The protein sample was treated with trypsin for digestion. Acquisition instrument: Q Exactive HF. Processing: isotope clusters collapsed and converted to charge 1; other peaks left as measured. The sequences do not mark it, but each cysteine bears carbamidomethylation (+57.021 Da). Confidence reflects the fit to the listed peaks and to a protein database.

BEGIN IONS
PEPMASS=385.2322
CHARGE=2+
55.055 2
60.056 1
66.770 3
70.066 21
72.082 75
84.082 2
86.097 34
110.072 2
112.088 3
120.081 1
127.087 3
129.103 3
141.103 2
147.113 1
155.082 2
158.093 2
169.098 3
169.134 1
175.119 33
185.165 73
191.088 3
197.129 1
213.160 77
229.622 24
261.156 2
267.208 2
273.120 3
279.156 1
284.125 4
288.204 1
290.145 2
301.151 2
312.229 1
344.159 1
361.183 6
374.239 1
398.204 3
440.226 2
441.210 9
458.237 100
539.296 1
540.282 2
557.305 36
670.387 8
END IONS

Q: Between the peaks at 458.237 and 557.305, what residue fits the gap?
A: A gap of 99.068 fits valine (V), residue mass 99.068.

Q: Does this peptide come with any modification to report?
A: Negative.

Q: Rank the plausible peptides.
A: VLVPADR, 0.99

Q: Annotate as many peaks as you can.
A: imm. P (70.07), imm. V (72.08), imm. L/I (86.10), imm. R-NH3 (112.09), PA-CO internal (141.10), y1-NH3 (158.09), PA internal (169.10), VP-CO internal (169.13), y1 (175.12), a2 (185.17), VP internal (197.13), b2 (213.16), y4^2+ (229.62), y2-NH3 (273.12), y5^2+ (279.16), PAD internal (284.13), y2 (290.15), b3 (312.23), y3-NH3 (344.16), y3 (361.18), y4-H2O (440.23), y4-NH3 (441.21), y4 (458.24), y5-H2O (539.30), y5-NH3 (540.28), y5 (557.31), y6 (670.39)

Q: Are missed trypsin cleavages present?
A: Missed cleavages: none.

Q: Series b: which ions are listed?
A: b2 and b3.